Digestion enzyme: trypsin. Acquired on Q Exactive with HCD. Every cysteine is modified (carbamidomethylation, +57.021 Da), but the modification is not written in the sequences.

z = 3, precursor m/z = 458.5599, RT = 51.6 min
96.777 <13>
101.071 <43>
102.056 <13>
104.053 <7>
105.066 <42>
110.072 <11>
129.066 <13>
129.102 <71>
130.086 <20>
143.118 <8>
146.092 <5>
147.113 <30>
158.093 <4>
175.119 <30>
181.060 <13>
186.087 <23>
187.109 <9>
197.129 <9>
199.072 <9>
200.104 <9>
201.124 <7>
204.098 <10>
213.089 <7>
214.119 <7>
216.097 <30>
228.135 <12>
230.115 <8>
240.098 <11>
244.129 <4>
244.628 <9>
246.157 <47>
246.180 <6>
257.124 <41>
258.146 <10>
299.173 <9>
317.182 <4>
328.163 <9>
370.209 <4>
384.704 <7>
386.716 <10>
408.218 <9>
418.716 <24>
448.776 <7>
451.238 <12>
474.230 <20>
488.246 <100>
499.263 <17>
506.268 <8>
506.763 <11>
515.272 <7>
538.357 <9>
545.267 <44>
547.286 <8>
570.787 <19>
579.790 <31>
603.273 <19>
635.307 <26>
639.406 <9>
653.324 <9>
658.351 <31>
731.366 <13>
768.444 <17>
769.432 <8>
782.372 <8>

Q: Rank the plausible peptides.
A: SQEQGLKDPSER [0.99]

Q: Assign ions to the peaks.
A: imm. Q at 101.071, imm. E at 102.056, y1-NH3 at 158.093, y1 at 175.119, b2-NH3 at 199.072, b2 at 216.097, y4^2 at 244.628, internal-QGL at 299.173, y8^2 at 451.238, y4 at 488.246, y9-H2O^2 at 506.268, y9^2 at 515.272, y10-H2O^2 at 570.787, y10^2 at 579.790, y5 at 603.273, y11-NH3^2 at 635.307, y6 at 731.366

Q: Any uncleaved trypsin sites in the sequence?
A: 1, C-terminal to K7.

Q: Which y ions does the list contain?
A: y1, y4, y5, y6, y8, y9 and y10.